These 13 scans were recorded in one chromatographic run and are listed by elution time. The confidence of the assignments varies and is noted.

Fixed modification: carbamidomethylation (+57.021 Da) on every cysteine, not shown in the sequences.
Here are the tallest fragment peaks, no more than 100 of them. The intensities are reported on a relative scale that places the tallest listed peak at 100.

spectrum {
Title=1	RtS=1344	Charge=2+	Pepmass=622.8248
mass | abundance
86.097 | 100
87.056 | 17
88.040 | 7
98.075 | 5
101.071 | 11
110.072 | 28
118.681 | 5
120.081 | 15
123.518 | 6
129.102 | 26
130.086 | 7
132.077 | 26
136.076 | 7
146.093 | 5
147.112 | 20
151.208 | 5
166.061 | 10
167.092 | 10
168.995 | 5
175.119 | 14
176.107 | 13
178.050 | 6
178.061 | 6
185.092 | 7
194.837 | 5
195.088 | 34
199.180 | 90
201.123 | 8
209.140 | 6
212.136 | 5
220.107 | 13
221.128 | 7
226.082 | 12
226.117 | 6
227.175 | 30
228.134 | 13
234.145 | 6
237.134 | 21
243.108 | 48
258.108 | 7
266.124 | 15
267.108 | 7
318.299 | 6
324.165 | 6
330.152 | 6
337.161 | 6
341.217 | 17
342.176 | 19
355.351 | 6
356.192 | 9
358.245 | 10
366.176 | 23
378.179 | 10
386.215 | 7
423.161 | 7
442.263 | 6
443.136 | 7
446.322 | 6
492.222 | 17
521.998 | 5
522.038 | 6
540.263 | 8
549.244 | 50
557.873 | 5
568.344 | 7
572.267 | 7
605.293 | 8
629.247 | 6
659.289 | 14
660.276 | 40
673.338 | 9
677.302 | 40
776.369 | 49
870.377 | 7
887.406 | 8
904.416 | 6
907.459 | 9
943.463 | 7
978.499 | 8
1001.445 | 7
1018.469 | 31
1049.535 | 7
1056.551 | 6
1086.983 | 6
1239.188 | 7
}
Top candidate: LINQVQGNCAK
ID confidence: near certain
Labelled peaks: 86.097: Imm-L/I; 87.056: Imm-N; 101.071: Imm-Q; 129.102: y1-H2O; 130.086: y1-NH3; 147.112: y1; 199.180: a2; 201.123: y2-NH3; 227.175: b2; 228.134: internal IN; 243.108: internal NQ; 341.217: b3; 342.176: internal NQV; 356.192: internal INQ; 378.179: y3; 492.222: y4; 549.244: y5; 568.344: b5; 660.276: y6-NH3; 677.302: y6; 776.369: y7; 887.406: y8-NH3; 1001.445: y9-NH3; 1018.469: y9

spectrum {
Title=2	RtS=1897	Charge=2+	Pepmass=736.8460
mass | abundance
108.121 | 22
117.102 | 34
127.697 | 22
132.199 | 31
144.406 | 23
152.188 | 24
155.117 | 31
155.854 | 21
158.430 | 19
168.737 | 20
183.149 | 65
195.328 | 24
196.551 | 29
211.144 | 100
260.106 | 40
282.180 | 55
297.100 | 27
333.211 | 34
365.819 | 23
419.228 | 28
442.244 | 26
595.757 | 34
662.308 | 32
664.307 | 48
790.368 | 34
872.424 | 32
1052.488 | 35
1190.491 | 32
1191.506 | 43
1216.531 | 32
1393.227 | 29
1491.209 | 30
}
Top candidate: no reliable match

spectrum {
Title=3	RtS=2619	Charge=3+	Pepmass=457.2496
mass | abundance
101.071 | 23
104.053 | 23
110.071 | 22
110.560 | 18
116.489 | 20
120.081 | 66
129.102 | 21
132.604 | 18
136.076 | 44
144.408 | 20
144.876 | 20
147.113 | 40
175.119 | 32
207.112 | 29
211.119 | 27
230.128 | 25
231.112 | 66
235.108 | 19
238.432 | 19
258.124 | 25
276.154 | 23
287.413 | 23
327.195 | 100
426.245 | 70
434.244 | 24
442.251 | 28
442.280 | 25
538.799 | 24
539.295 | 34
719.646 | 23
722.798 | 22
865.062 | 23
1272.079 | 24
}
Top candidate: no peptide assigned

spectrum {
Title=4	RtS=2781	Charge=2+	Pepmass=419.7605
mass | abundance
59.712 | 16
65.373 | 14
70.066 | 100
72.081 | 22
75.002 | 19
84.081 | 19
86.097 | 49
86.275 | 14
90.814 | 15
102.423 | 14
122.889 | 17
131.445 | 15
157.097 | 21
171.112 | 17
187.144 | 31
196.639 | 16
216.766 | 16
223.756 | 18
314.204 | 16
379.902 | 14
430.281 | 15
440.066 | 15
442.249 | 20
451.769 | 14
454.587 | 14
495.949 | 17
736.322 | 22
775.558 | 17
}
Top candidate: ILSLHQK
ID confidence: toss-up
Labelled peaks: 84.081: Imm-K-NH3; 86.097: Imm-L/I; 314.204: b3

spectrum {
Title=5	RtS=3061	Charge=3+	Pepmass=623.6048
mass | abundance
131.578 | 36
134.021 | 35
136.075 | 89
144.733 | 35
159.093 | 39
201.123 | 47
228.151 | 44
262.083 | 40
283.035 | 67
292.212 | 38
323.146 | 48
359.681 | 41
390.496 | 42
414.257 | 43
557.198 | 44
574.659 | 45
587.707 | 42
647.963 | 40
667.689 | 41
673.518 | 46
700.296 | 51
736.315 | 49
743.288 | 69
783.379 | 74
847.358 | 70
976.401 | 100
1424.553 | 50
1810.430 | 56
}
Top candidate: GAGHPCYLDDPDTWHK
ID confidence: very likely
Labelled peaks: 136.075: Imm-Y; 159.093: Imm-W; 323.146: b4; 700.296: b13^2; 743.288: b7; 783.379: y6

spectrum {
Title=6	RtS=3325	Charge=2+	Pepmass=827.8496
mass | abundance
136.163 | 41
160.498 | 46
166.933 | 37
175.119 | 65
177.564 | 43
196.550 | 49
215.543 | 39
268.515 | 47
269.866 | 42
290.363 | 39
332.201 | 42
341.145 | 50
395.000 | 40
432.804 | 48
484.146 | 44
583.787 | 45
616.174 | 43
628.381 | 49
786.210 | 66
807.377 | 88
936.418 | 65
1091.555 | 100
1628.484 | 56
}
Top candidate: TEEEVMEICETER
ID confidence: very likely
Labelled peaks: 175.119: y1; 807.377: y6; 936.418: y7

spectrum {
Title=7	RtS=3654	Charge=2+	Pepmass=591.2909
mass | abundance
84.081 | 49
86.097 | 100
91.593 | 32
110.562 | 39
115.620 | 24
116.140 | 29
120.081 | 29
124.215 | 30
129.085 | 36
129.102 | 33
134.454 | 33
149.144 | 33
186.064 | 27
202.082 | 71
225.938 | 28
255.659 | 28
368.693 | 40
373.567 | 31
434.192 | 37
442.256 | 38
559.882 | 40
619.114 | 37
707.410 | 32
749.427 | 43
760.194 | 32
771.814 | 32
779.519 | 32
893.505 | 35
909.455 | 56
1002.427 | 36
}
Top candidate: SGGACTAAAFLR
ID confidence: very likely
Labelled peaks: 86.097: Imm-L/I; 120.081: Imm-F; 202.082: b3; 749.427: y7; 909.455: y8

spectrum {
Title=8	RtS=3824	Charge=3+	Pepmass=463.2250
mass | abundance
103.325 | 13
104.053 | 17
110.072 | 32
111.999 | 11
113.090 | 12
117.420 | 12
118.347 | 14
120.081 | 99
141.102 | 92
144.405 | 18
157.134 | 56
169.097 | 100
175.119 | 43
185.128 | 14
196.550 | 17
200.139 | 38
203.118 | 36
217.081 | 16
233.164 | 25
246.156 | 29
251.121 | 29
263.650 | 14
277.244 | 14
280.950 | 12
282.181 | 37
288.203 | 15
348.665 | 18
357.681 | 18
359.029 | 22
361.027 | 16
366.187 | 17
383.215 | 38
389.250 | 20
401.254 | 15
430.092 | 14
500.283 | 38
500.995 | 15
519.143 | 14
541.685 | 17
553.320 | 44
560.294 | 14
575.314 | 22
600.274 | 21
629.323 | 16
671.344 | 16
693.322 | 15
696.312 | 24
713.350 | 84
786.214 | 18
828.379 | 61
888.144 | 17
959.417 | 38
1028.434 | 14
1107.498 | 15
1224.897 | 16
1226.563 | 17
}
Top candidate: unassigned

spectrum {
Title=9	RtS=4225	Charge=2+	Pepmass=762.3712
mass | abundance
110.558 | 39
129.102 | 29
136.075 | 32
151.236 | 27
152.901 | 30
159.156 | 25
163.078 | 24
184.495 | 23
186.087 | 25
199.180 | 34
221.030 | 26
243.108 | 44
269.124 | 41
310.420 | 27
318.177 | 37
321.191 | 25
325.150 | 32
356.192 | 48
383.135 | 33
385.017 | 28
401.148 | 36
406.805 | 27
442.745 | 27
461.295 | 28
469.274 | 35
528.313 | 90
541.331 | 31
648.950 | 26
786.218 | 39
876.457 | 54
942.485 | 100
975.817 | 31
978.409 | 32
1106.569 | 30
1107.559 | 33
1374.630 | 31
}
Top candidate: QGTMMVGYQPLGNK
ID confidence: very likely
Labelled peaks: 129.102: y1-H2O; 136.075: Imm-Y; 186.087: b2; 269.124: b3-H2O; 318.177: y3; 401.148: b4-NH3; 528.313: y5; 876.457: y8; 978.409: b9-H2O; 1106.569: y10

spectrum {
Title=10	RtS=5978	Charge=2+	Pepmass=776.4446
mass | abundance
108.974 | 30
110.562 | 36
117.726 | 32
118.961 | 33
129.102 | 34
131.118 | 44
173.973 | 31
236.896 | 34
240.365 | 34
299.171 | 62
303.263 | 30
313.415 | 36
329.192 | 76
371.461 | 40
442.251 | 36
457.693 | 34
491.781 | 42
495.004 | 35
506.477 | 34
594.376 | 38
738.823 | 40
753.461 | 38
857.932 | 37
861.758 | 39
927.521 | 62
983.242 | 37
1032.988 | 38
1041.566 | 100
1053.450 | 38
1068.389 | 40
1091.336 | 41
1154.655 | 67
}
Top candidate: LQGVLNSSPLTLPGR
ID confidence: very likely
Labelled peaks: 299.171: b3; 329.192: y3; 753.461: y7; 927.521: y9; 1041.566: y10; 1154.655: y11

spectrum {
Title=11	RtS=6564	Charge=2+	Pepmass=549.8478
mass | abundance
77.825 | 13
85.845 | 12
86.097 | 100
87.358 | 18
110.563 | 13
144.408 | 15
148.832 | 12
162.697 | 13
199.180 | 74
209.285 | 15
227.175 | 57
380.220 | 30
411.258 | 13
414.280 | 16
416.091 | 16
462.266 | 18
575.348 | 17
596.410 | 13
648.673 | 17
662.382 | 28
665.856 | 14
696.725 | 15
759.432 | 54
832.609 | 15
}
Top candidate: LILPSLISSR
ID confidence: near certain
Labelled peaks: 86.097: Imm-L/I; 199.180: a2; 227.175: b2; 380.220: y7^2; 411.258: internal ILPS; 462.266: y4; 575.348: y5; 662.382: y6; 759.432: y7

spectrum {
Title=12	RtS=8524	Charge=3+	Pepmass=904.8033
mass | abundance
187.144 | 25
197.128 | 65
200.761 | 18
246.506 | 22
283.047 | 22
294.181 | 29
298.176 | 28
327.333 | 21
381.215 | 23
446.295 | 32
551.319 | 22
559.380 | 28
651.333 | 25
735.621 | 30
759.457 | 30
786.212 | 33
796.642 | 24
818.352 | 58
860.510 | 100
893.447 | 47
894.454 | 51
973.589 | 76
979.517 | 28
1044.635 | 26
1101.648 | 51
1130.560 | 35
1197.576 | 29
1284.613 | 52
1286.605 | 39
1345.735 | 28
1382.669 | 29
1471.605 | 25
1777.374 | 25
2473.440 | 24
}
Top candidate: VLSCCPTPPVSVADQGAITEAISVLK
ID confidence: very likely
Labelled peaks: 294.181: internal PPV; 381.215: internal PPVS; 446.295: y4; 551.319: internal PPVSVA; 559.380: y5; 759.457: y7; 818.352: b7; 860.510: y8; 973.589: y9; 1044.635: y10; 1101.648: y11

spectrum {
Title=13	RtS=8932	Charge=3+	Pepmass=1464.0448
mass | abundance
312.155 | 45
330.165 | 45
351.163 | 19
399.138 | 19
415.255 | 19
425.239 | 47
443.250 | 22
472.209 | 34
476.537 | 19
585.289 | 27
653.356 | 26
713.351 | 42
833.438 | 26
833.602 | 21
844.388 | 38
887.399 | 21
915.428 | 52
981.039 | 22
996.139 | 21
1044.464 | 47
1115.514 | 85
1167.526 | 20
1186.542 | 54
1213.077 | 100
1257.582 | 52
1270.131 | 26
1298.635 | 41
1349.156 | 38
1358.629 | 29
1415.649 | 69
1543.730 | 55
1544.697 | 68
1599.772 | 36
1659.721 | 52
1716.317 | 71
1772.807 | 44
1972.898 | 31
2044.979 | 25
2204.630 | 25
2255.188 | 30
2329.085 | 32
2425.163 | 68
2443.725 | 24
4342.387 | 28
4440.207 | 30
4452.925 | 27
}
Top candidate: LESLLNYQTMICDITGLPVANASLLDEGTAAAEAMQLCHR
ID confidence: very likely
Labelled peaks: 312.155: b3-H2O; 330.165: b3; 415.255: a4; 425.239: b4-H2O; 443.250: b4; 472.209: y3; 585.289: y4; 653.356: b6-NH3; 713.351: y5; 833.438: b7; 844.388: y6; 915.428: y7; 1044.464: y8; 1115.514: y9; 1186.542: y10; 1213.077: y23^2; 1257.582: y11; 1358.629: y12; 1415.649: y13; 1544.697: y14; 1659.721: y15; 1772.807: y16; 1972.898: y18; 2425.163: y23

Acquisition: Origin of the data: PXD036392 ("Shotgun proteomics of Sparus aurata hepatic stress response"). The analysed material came from Sparus aurata. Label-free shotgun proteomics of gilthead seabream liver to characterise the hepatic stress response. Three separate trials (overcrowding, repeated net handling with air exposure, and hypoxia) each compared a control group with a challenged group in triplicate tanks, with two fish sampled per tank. Sample conditions: material: liver; trial: net handling; time: 45 days. Digestion protease: trypsin. What were the spectra measured on? Q Exactive.